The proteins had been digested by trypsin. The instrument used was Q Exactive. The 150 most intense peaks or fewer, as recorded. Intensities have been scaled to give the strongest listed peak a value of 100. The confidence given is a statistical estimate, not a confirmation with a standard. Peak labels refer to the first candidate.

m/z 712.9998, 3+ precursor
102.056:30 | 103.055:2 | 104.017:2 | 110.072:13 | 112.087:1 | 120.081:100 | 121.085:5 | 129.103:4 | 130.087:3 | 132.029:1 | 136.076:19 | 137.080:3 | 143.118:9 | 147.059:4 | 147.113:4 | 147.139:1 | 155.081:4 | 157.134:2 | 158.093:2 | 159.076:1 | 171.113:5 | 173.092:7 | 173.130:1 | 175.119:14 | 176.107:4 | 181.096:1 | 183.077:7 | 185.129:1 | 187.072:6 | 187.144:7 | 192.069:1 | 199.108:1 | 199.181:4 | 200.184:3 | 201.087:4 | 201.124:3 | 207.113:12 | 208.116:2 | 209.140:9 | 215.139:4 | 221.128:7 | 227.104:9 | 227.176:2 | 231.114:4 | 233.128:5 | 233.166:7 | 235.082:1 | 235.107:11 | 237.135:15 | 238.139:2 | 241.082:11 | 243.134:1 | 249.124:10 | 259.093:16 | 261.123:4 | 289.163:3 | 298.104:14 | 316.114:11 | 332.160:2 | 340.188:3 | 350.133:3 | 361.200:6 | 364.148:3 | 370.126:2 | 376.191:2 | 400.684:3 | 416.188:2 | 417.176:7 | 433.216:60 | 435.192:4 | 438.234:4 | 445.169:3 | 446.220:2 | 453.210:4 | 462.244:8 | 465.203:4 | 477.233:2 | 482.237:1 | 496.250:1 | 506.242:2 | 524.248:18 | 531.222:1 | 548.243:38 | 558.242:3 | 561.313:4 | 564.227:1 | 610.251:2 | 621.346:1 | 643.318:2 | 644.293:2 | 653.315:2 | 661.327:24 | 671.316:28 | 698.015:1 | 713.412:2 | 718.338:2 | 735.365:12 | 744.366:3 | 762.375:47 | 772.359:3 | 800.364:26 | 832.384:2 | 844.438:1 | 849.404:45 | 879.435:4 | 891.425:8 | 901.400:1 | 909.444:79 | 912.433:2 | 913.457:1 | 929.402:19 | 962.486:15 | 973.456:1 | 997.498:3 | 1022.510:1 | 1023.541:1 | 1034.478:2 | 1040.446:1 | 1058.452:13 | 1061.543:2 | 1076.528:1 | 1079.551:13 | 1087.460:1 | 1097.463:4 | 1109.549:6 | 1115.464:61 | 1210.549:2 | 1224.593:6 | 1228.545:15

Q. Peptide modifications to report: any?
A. No, none to report.

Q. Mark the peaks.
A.
102.056  imm E
110.072  imm H
112.087  imm R-NH3
120.081  imm F
121.085  imm F M+1
143.118  int GI-CO
158.093  y1-NH3+
159.076  int DA-CO
171.113  int GI
173.130  int VT-CO
175.119  y1+
187.072  int DA
187.144  int TL-CO
201.124  int VT
209.140  a2+
215.139  int TL
221.128  int FT-CO
231.114  int FT-H2O
237.135  b2+
238.139  b2+ M+1
241.082  int EE-H2O
249.124  int FT
259.093  int EE
289.163  y2+
298.104  int EEG-H2O
316.114  int EEG
376.191  y3+
400.684  b7++
416.188  y4-NH3+
433.216  y4+
446.220  y8-H2O++
453.210  b4+
465.203  b8++
477.233  int FTLD
496.250  a5+
506.242  b5-H2O+
524.248  b5+
531.222  y5-NH3+
548.243  y5+
558.242  b10++
643.318  y6-H2O+
661.327  y6+
671.316  b6+
744.366  y7-H2O+
762.375  y7+
772.359  a7+
800.364  b7+
909.444  y8+
929.402  b8+
1058.452  b9+
1061.543  y10-H2O+
1079.551  y10+
1097.463  b10-H2O+
1115.464  b10+
1210.549  b11-H2O+
1228.545  b11+

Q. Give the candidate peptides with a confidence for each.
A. HVTDAFEEEGIFTLDGSNR
How sure: almost certain, 99%